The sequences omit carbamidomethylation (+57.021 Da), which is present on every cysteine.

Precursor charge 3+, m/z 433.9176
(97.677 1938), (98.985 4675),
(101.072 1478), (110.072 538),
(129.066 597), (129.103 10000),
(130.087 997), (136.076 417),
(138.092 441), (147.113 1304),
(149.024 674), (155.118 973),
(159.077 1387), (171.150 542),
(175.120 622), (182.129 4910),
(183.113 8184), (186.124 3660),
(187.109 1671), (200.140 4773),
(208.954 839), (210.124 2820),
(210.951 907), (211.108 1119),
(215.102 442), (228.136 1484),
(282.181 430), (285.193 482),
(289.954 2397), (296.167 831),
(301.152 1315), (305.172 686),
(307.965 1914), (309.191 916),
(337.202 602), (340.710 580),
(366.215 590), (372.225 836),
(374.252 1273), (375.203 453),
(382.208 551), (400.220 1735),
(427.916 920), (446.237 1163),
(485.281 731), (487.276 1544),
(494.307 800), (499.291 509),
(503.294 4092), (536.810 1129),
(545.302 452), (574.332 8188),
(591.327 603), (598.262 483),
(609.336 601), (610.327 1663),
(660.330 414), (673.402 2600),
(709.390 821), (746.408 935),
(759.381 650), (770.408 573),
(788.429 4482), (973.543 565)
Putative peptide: QVVGKDVAERAK - confident
Modifications: none
Formula: C55H98N18O18
Monoisotopic mass: 1298.7306 Da
Error: +0.2 ppm
Matched intensity: 61%
Taxon: Leishmania tarentolae
Precursor neutral mass: 1298.731 Da
Order taken from the database: Q1-V2, G4-K5, R10-A11
Fragment matches:
ion	m/z
a1	101.072
y1-H2O	129.103
y1-NH3	130.087
y1	147.113
internal-GK	186.124
internal-DV-CO	187.109
a2	200.140
b2-H2O	210.124
b2-NH3	211.108
internal-DV	215.102
b2	228.136
internal-VGK	285.193
internal-GKD	301.152
b6-H2O++	305.172
b3-H2O	309.191
y6++	337.202
b4-H2O	366.215
y3	374.252
internal-VGKD	400.220
parent-H2O+++	427.916
y4-H2O	485.281
y9++	487.276
b5-H2O	494.307
y4	503.294
y10++	536.810
y5	574.332
b6-H2O	609.336
b6-NH3	610.327
y6	673.402
b7-NH3	709.390
y7	788.429
y9	973.543

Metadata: The study's record names Leishmania tarentolae and Trypanosoma cruzi cruzi. Digestion enzyme: trypsin. Tandem mass spectra were obtained on Q Exactive by means of HCD fragmentation.